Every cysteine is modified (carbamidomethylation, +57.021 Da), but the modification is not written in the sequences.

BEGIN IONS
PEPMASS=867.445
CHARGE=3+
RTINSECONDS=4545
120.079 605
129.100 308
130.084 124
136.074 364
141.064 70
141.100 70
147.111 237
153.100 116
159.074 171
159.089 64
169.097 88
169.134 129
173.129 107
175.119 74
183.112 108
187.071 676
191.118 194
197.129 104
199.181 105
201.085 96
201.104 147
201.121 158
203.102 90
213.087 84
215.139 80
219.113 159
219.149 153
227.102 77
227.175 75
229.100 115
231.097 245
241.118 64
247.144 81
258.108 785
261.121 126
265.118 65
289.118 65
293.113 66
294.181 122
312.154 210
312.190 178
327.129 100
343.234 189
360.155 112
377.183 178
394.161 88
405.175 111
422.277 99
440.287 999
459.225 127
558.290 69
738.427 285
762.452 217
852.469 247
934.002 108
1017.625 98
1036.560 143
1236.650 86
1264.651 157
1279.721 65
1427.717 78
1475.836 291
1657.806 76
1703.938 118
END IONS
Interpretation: GEAFVTEYPMPVFDRVPPQPPVK (secure)
Chemical formula: C122H182N28O33S
Monoisotopic mass: 2599.3145 Da
Matched intensity: 77%
Bond coverage: 12 of 22
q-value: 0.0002
From protein: Glycine reductase complex selenoprotein GrdB2 (grdB-2, Q73KU8)
Location: 199-221
Species: Treponema denticola
Fragment matches: 440.287 is y4 | 258.108 is b3 | 187.071 is b2 | 120.079 is imm F | 136.074 is imm Y | 1475.836 is y13 | 738.427 is y13++ | 852.469 is y15++ | 231.097 is TE internal | 147.111 is y1 | 762.452 is y7 | 191.118 is AF-CO internal | 343.234 is y3 | 377.183 is a4 | 159.074 is a2 | 219.113 is AF internal | 201.121 is VT internal | 219.149 is FV-CO internal | 201.104 is PM-CO internal | 169.134 is PV-CO internal | 459.225 is PVFD internal | 261.121 is YP internal | 130.084 is y1-NH3 | 294.181 is VPP internal | 1703.938 is y15 | 229.100 is PM internal | 405.175 is b4 | 183.112 is VT-H2O internal | 934.002 is y16++ | 173.129 is VT-CO internal | 197.129 is PV internal | 422.277 is y4-H2O | 1017.625 is y9 | 203.102 is TE-CO internal | 394.161 is TEY internal | 213.087 is TE-H2O internal | 247.144 is FV internal | 293.113 is EY internal | 265.118 is EY-CO internal | 1279.721 is y11

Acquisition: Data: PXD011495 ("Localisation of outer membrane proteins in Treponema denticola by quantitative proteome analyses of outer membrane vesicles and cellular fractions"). The sample was taken from Treponema denticola ATCC 35405. Sample details: strain: ATCC 35405. The sample was digested using trypsin. The spectra were recorded on Q Exactive.